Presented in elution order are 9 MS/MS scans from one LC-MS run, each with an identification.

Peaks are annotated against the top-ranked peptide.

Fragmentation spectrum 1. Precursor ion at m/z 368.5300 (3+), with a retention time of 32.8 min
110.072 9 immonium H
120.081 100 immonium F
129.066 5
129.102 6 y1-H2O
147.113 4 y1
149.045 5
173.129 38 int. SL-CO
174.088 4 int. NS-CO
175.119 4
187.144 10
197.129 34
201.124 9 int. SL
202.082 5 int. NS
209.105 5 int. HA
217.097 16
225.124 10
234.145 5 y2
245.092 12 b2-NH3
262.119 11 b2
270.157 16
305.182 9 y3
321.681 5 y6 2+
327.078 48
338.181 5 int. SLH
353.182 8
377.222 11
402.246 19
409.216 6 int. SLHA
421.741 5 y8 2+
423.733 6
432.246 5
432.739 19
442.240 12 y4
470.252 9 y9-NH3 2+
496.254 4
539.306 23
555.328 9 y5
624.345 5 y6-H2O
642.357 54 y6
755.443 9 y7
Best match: FNSLSLHASK
Confidence: 0.90
Elemental formula: C49H78N14O15 | Protein's organism: Homo sapiens

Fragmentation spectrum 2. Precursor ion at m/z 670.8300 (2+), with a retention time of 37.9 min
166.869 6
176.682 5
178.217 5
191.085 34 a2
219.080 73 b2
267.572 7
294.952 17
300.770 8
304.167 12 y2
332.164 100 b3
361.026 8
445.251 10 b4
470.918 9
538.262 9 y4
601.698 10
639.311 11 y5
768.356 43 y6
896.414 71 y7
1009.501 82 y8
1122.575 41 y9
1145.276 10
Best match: M(+15.99)ALLQETAYER
Confidence: 0.99
Elemental formula: C57H93N15O20S | Protein's organism: Homo sapiens

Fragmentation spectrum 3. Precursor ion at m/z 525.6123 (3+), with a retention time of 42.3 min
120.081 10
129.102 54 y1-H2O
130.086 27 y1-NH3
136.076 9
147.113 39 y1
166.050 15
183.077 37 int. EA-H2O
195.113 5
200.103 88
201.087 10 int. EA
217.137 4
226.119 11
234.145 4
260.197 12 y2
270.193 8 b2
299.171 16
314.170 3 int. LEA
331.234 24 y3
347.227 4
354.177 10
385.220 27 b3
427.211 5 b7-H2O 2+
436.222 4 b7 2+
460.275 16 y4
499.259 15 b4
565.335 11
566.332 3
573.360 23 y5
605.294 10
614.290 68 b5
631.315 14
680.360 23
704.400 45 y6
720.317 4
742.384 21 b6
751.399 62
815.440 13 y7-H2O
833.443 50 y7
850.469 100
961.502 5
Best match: RLDNDKEMLEALK
Confidence: 0.99
Elemental formula: C66H115N19O23S | Protein's organism: Homo sapiens

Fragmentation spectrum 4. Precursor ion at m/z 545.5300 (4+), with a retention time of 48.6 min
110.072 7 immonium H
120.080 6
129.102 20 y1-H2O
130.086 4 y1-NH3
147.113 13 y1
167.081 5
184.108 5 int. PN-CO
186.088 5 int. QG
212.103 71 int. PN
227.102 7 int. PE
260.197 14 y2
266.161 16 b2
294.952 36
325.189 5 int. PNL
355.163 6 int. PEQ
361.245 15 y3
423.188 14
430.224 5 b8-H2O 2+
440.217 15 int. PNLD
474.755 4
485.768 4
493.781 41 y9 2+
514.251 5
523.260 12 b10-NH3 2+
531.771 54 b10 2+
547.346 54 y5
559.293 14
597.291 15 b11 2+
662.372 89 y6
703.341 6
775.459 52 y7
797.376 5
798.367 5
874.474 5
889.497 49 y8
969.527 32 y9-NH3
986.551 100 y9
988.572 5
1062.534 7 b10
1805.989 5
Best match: HKPEQGSLANMPNLDSVTLK
Confidence: 0.90
Elemental formula: C93H155N27O31S | Protein's organism: Homo sapiens

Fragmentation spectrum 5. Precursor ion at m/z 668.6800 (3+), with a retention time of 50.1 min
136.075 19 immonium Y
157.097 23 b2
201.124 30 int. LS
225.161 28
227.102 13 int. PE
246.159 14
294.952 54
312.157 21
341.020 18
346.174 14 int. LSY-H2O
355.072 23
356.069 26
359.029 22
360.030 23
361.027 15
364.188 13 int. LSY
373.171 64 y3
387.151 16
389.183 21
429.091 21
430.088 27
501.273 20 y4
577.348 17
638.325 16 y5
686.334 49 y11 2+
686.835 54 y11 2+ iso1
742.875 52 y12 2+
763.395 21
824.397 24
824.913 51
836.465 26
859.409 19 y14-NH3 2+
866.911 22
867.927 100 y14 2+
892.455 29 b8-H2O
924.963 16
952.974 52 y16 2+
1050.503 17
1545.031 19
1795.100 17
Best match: VGLSYIYNTVQQHKPEQ
Confidence: 0.99
Elemental formula: C90H138N24O28 | Protein's organism: Homo sapiens

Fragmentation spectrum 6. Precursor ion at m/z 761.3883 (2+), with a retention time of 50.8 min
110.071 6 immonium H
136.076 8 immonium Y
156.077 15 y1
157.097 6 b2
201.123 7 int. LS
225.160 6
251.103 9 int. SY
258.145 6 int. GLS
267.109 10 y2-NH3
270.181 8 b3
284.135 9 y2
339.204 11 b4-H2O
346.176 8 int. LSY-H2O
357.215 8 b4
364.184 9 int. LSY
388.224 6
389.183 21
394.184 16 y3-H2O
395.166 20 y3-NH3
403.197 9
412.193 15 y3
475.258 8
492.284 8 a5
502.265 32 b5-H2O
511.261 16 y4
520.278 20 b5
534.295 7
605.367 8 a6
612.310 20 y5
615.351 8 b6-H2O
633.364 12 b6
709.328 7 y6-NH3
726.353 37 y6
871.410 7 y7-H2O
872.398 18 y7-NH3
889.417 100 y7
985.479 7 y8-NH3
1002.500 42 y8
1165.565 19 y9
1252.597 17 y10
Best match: VGLSYIYNTVQQH
Confidence: 0.99
Elemental formula: C69H104N18O21 | Protein's organism: Homo sapiens

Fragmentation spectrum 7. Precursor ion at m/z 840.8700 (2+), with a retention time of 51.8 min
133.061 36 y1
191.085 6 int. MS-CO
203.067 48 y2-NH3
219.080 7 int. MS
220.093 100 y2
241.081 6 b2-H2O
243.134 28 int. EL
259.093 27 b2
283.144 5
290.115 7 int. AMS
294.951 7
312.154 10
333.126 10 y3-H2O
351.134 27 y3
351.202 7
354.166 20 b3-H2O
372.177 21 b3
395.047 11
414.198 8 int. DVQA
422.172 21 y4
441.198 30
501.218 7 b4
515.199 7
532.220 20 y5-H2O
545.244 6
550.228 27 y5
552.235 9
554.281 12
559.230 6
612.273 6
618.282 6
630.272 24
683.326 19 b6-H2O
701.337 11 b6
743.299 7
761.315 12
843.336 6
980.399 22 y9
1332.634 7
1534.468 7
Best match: EELESISEDVQAMSN
Confidence: 0.99
Elemental formula: C67H109N17O31S | Protein's organism: Homo sapiens

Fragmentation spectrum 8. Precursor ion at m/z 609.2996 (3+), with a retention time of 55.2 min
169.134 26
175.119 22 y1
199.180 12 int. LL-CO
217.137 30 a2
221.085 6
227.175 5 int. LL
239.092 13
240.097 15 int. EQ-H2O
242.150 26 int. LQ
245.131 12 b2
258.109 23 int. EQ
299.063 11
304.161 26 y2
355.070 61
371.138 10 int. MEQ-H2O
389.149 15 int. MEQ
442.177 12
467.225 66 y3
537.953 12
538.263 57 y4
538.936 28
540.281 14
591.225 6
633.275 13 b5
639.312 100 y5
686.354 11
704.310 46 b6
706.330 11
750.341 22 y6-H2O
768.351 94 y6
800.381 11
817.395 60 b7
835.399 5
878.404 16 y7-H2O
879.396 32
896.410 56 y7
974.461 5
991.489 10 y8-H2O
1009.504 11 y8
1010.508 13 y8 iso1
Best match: IMEQMALLQETAYER
Confidence: 0.99
Elemental formula: C78H128N20O26S2 | Protein's organism: Homo sapiens

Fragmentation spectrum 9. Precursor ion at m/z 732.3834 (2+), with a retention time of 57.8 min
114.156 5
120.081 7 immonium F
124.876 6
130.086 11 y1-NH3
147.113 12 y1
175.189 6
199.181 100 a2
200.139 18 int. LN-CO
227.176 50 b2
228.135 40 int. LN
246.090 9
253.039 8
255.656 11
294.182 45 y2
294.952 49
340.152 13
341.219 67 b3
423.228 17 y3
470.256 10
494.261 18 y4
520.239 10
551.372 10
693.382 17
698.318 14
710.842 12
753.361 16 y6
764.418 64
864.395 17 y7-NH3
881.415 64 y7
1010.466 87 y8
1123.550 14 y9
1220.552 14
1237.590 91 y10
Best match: ILNLEQQMAEFK
Confidence: 0.99
Elemental formula: C65H106N16O20S | Protein's organism: Homo sapiens

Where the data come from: Organism of origin: Homo sapiens. Fragmentation = HCD.